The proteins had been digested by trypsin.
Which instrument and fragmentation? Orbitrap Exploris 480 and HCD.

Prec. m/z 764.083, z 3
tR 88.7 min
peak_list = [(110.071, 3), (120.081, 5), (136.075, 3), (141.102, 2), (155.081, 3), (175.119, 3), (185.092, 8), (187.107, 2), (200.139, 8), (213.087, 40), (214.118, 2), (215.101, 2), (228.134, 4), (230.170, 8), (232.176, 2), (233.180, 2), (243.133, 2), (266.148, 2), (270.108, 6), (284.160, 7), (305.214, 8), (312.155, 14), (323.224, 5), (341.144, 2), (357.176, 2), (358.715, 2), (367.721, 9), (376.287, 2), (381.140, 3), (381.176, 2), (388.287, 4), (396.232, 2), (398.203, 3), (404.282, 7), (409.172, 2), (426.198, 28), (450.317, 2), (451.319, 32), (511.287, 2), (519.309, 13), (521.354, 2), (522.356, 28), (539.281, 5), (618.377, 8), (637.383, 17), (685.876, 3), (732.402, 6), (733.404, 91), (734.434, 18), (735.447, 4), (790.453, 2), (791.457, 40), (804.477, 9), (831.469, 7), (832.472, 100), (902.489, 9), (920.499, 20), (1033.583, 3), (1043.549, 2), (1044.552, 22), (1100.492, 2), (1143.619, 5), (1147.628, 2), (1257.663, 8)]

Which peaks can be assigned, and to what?
y1 451.319; y2 522.356; y3 637.383; y4 734.434; y4²⁺ 367.721; y5 791.457; y5²⁺ 396.232; y6 920.499; y7 1033.583; y8 1147.628; b1 404.282; b2 519.309; b3 618.377; b4 733.404; b5 832.472; b7 1044.552; b8 1143.619; b9 1257.663; y4-H2O²⁺ 358.715; y6-H2O 902.489; a1 376.287; a5 804.477; int(GP) 155.081; int(PD-CO) 185.092; int(DV-CO) 187.107; int(NI-CO) 200.139; int(PD) 213.087; int(VN) 214.118; int(DV) 215.101; int(NI) 228.134; int(IE) 243.133; int(GPD) 270.108; int(DVP) 312.155; int(GPDA) 341.144; int(NIE) 357.176; int(PDVN) 426.198; int(PDVNI) 539.281; cleaved tag 305.214

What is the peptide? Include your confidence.
[TMTpro]-VDVDVPDVNIEGPDAK[TMTpro]
Assignment confidence: 99%
Also possible: none found

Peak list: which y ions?
y1, y2, y3, y4, y5, y6, y7 and y8.

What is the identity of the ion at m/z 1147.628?
For m/z 1147.628, the assignment is y8: the last 8 residues (NIEGPDAK), charge 1+.